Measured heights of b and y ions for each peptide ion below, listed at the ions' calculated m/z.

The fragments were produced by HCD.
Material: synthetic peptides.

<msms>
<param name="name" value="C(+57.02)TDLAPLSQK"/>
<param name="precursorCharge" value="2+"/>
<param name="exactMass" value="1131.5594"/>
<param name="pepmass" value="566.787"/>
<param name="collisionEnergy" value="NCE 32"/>
<mz>147.113 262.086 275.171 286.674 362.203 377.113 475.287 490.197 561.234 572.340 643.377 756.461 871.488 972.536</mz>
<h>70 200 80 20 270 430 40 80 60 1000 510 210 520 120</h>
<ann>"y1" "b2" "y2" "y5²⁺" "y3" "b3" "y4" "b4" "b5" "y5" "y6" "y7" "y8" "y9"</ann>
</msms>

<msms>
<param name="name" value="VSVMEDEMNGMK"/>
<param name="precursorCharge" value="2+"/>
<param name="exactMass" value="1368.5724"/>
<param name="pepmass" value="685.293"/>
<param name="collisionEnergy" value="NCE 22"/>
<mz>147.113 187.108 278.153 286.176 335.175 417.217 449.218 477.189 542.709 546.259 580.258 592.243 635.759 661.286 709.301 790.329 824.328 921.369 953.370 1035.412 1084.411 1183.479 1223.474 1270.511</mz>
<h>60 300 20 210 50 110 80 10 190 70 100 510 150 50 110 10 410 20 800 10 1000 330 10 210</h>
<ann>"y1" "b2" "y2" "b3" "y3" "b4" "y4" "y8²⁺" "y9²⁺" "b5" "y5" "y10²⁺" "y11²⁺" "b6" "y6" "b7" "y7" "b8" "y8" "b9" "y9" "y10" "b11" "y11"</ann>
</msms>

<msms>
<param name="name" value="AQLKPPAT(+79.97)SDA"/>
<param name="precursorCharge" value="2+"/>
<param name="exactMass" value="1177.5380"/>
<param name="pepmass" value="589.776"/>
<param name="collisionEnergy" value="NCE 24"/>
<mz>200.103 205.082 292.114 313.187 441.282 538.335 545.252 706.425 738.271 866.366 979.450</mz>
<h>1000 130 40 560 170 40 200 180 870 250 630</h>
<ann>"b2" "y2" "y3" "b3" "b4" "b5" "b10²⁺" "b7" "y7" "y8" "y9"</ann>
</msms>

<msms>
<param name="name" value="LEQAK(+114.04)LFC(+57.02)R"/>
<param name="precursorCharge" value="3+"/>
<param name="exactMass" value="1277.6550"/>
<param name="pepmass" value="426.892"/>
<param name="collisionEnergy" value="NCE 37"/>
<mz>175.119 243.134 335.150 371.193 442.230 482.218 595.302 684.367 837.440 908.477</mz>
<h>280 150 360 90 70 930 1000 20 110 130</h>
<ann>"y1" "b2" "y2" "b3" "b4" "y3" "y4" "b5" "y5" "y6"</ann>
</msms>

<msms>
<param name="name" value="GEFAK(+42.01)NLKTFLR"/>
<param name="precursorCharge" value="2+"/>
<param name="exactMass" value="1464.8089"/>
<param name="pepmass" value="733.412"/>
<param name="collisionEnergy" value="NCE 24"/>
<mz>175.119 187.071 288.203 334.140 405.177 435.271 531.327 536.319 566.846 575.282 640.380 664.414 704.901 777.498 802.409 891.541 1031.552 1061.647 1132.684 1279.752 1291.704</mz>
<h>180 40 30 120 60 60 190 260 290 150 1000 220 580 150 140 430 40 170 110 40 130</h>
<ann>"y1" "b2" "y2" "b3" "b4" "y3" "y8²⁺" "y4" "y9²⁺" "b5" "y10²⁺" "y5" "y11²⁺" "y6" "b7" "y7" "b9" "y8" "y9" "y10" "b11"</ann>
</msms>

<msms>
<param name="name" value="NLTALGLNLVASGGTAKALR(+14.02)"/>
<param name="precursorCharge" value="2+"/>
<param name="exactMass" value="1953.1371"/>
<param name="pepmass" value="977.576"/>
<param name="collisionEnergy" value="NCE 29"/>
<mz>189.135 228.134 400.219 513.303 570.325 636.375 683.409 692.917 721.428 777.970 787.478 797.452 813.489 864.012 874.510 910.536 945.548 1044.616 1157.700 1271.743 1384.827 1441.849 1554.933</mz>
<h>70 230 270 190 150 70 80 50 200 230 180 60 150 240 450 280 1000 680 260 600 60 450 160</h>
<ann>"y1" "b2" "b4" "b5" "b6" "y13²⁺" "b7" "y14²⁺" "y15²⁺" "y16²⁺" "y8" "b8" "y17²⁺" "y18²⁺" "y9" "b9" "y10" "y11" "y12" "y13" "y14" "y15" "y16"</ann>
</msms>

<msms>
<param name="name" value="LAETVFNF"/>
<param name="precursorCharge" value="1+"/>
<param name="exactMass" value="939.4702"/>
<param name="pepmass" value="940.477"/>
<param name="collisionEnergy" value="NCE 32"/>
<mz>166.086 185.128 280.129 314.171 415.219 427.198 514.287 661.356</mz>
<h>83 938 479 667 1000 292 417 83</h>
<ann>"y1" "b2" "y2" "b3" "b4" "y3" "b5" "b6"</ann>
</msms>